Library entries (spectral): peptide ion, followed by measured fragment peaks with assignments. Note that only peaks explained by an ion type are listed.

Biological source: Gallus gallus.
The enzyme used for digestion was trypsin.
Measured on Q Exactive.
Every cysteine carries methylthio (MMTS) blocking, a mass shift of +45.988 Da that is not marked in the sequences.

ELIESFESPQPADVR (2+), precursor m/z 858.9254
102.06 11 a1+
120.08 31 imm. F
175.12 44 y1+
215.14 49 a2+
243.13 100 b2+
274.19 96 y2+
330.17 12 internal IES
338.21 17 b3-H2O+
356.22 16 b3+
389.21 10 y3+
557.31 37 y5+
782.42 93 y7+
869.45 79 y8+
980.47 11 y9-H2O+
998.49 63 y9+
1145.56 49 y10+
1232.59 76 y11+
1343.62 15 y12-H2O+
1361.63 61 y12+
Chance of being right: 0.99

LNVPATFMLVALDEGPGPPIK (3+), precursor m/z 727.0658
102.06 19 imm. E
104.05 26 imm. M
120.08 100 imm. F
129.10 54 y1-H2O+
147.11 35 y1+
228.13 83 b2+
417.21 10 internal PATF
454.30 24 y4+
608.37 26 y6+
665.40 27 y7+
794.44 23 y8+
874.44 17 b8+
909.46 41 y9+
1022.54 32 y10+
1093.58 46 y11+
Chance of being right: 0.99

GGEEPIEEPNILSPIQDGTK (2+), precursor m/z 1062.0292
102.06 8 imm. E
115.05 7 b2+
129.10 6 y1-H2O+
147.11 6 y1+
183.15 25 internal PI-CO
187.07 7 internal GE
211.14 18 internal PI
241.08 6 internal EE-H2O
244.09 15 b3+
259.09 11 internal EE
305.18 10 y3+
325.19 11 internal PNI
340.19 23 internal EPI
355.13 5 b4-H2O+
373.14 9 b4+
420.20 9 y4+
454.23 8 internal EPNI
469.23 22 internal EEPI
531.24 5 y5-NH3+
548.27 11 y5+
555.28 6 a6+
583.27 11 b6+
712.31 12 b7+
758.41 55 y7+
841.36 8 b8+
845.43 41 y8+
875.97 15 y16++
958.52 24 y9+
1282.70 100 y12+
1750.90 14 y16+
Chance of being right: 0.99